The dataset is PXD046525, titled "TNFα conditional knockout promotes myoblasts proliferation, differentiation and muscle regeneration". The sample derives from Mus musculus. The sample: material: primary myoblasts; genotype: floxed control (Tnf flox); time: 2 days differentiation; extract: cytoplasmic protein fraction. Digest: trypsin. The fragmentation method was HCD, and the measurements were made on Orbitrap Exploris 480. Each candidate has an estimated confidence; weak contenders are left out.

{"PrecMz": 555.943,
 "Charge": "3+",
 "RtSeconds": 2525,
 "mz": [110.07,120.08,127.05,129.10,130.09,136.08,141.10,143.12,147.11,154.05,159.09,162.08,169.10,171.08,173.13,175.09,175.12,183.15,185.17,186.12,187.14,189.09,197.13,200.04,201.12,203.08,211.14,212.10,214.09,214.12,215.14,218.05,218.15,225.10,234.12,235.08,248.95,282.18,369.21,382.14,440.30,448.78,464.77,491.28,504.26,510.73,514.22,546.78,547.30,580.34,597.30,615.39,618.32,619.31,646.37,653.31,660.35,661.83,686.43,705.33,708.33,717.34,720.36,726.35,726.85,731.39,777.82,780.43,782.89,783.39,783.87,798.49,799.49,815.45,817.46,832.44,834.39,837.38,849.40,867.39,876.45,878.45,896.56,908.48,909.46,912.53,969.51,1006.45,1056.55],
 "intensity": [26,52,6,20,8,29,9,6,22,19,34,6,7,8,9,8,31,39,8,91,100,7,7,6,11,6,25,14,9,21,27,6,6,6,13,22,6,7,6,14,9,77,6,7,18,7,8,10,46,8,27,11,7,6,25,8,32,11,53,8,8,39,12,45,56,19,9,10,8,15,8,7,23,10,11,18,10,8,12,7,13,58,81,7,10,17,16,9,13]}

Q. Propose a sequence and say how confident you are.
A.
#1 TLEEHSHWVWSVR, 99%

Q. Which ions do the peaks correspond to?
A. imm H at 110.07; imm W at 159.09; y1 at 175.12; a2 at 187.14; b2-H2O at 197.13; b2 at 215.14; b8^2 at 510.73; y4 at 547.30; y9^2 at 597.30; y5 at 646.37; b10^2 at 653.31; y10^2 at 661.83; y11-H2O^2 at 717.34; y11^2 at 726.35; y11^2 isotope at 726.85; y12^2 at 782.89; y12^2 isotope at 783.39; y6 at 832.44; b7 at 834.39; y7 at 969.51; y8 at 1056.55

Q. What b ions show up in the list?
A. b2, b7, b8 and b10.

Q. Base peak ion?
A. At m/z 187.14 the ion is a2, which denotes the first 2 residues (TL), charge 1+, minus CO.

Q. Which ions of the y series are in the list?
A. y1, y4, y5, y6, y7, y8, y9, y10, y11 and y12.